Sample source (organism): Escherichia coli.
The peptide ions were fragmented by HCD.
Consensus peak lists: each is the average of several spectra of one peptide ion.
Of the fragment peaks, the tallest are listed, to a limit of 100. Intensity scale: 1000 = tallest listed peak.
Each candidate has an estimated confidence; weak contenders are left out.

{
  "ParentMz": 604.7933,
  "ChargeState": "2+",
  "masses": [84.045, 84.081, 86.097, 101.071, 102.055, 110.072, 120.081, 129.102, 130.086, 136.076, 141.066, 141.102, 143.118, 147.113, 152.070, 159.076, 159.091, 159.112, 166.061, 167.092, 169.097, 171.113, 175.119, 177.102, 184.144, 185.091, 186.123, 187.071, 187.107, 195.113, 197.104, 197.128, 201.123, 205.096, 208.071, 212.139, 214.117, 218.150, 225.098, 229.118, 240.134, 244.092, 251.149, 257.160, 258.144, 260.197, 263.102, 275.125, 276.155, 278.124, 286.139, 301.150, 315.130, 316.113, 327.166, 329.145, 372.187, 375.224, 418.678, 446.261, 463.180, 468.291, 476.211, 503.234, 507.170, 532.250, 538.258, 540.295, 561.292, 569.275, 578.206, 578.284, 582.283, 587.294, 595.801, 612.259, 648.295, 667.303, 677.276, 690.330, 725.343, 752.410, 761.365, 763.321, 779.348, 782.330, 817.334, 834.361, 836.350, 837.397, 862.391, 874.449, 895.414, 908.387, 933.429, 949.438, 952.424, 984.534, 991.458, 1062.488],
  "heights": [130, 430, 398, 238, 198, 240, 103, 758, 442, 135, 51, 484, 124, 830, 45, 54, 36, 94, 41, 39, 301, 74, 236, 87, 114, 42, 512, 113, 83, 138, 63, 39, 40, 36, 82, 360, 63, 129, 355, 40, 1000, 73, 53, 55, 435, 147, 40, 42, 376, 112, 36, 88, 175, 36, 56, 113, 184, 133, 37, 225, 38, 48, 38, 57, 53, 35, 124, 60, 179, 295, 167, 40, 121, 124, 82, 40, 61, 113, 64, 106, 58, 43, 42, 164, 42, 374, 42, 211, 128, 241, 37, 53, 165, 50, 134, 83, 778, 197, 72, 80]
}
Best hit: AK(cam)DFEDAVEK
ID confidence: weak
Could also be: (cam)-AKDFEDAVEK, weak
The peaks do not settle the modification site.
Annotation for the leading candidate:
imm E-H2O 84.05
imm K-NH3 84.08
imm E 102.06
imm F 120.08
y1-H2O+ 129.10
y1-NH3+ 130.09
y1+ 147.11
b2-NH3+ 240.13
b2+ 257.16
y2-H2O+ 258.14
y2+ 276.16
DAV internal 286.14
EDA internal 316.11
b3+ 372.19
y3+ 375.22
y4+ 446.26
FEDA internal 463.18
DFED internal 507.17
y5+ 561.29
y9++ 569.28
b5+ 648.30
y6+ 690.33
b6+ 763.32
b7-NH3+ 817.33
b7+ 834.36
y7+ 837.40
b8+ 933.43
y8+ 952.42